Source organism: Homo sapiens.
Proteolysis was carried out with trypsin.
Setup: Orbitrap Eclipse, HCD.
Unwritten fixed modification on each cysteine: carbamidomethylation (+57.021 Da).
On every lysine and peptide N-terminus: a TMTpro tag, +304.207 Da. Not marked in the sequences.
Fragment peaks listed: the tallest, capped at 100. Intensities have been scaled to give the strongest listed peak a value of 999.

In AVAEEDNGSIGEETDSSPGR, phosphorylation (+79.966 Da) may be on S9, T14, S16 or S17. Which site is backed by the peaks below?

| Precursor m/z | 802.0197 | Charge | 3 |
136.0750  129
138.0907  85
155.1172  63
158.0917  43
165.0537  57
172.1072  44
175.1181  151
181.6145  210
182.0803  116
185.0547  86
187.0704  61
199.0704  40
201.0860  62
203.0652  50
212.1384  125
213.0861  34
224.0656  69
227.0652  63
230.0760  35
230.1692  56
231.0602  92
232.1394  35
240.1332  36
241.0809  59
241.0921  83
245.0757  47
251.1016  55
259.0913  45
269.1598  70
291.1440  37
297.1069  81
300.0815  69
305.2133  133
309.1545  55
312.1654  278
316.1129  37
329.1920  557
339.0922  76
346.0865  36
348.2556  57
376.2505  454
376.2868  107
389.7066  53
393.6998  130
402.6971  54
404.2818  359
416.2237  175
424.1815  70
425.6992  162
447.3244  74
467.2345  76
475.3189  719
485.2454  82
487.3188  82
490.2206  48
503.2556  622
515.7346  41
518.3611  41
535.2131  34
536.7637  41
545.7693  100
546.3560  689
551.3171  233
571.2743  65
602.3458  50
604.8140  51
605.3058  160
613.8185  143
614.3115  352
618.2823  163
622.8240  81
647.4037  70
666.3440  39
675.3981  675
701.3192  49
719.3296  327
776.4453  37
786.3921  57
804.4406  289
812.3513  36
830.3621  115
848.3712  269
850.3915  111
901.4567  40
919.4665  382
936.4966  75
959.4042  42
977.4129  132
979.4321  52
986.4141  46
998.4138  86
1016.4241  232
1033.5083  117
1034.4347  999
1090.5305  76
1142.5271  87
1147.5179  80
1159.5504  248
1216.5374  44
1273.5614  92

The fragment evidence, y7 at 719.3296, y8 at 848.3712 and y10 at 1034.4347, agrees with S9 but not with T14. Ion(s) y5 at 503.2556, y7 at 719.3296 and y10 at 1034.4347: match for S9, no match for S16. Ion(s) y5 at 503.2556, y7 at 719.3296 and y10 at 1034.4347: match for S9, no match for S17. S9 carries the modification: AVAEEDNGS[Phospho]IGEETDSSPGR.

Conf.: 99%
Matched peaks:
175.1181,y1
232.1394,y2
329.1920,y3
416.2237,y4
503.2556,y5
618.2823,y6
719.3296,y7
848.3712,y8
977.4129,y9
1034.4347,y10
1147.5179,y11
376.2505,b1
475.3189,b2
546.3560,b3
675.3981,b4
804.4406,b5
919.4665,b6
1033.5083,b7
1090.5305,b8
158.0917,y1-NH3
312.1654,y3-NH3
485.2454,y5-H2O
701.3192,y7-H2O
830.3621,y8-H2O
959.4042,y9-H2O
1016.4241,y10-H2O
1216.5374,y12-H3PO4
1273.5614,y13-H3PO4
901.4567,b6-H2O
1159.5504,b9-H3PO4
348.2556,a1
447.3244,a2
518.3611,a3
647.4037,a4
776.4453,a5
185.0547,internal DS-H2O
187.0704,internal GE
201.0860,internal AE
203.0652,internal DS
227.0652,internal ED-H2O
230.0760,internal DN
241.0809,internal EE-H2O
245.0757,internal ED
259.0913,internal EE
316.1129,internal GEE
305.2133,cleaved tag